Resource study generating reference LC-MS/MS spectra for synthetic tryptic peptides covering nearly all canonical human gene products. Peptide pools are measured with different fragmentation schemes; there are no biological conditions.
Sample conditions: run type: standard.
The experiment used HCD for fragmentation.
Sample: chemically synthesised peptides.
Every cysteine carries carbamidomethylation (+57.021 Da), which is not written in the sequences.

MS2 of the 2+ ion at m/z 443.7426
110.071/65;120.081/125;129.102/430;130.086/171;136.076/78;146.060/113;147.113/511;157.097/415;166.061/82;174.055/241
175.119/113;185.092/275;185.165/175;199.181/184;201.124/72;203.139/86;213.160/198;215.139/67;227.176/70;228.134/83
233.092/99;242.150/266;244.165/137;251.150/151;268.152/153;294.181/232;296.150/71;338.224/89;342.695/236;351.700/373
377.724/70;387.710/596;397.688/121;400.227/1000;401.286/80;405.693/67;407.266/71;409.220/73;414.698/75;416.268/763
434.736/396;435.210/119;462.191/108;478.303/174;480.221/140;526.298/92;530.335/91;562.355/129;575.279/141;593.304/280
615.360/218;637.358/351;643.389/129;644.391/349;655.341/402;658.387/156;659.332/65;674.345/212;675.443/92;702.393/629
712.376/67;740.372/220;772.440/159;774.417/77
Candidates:
#1 SPSHAIFK (confident)
Modified residues: none | Theoretical neutral mass: 885.4709 Da | Precursor neutral mass: 885.471 Da | Order not shown by the fragments: none
Interpreted peaks: {"immonium H": 110.071, "immonium F": 120.081, "y1-H2O": 129.102, "y1-NH3": 130.086, "y1": 147.113, "a2": 157.097, "b2": 185.092, "y2": 294.181, "y6-H2O^2+": 342.695, "y6^2+": 351.700, "y7^2+": 400.227, "y3": 407.266, "internal SHAI": 409.220, "prec-H2O^2+": 434.736, "y4": 478.303, "b5": 480.221, "b6": 593.304, "y5": 615.360, "y6": 702.393, "a7": 712.376, "b7": 740.372}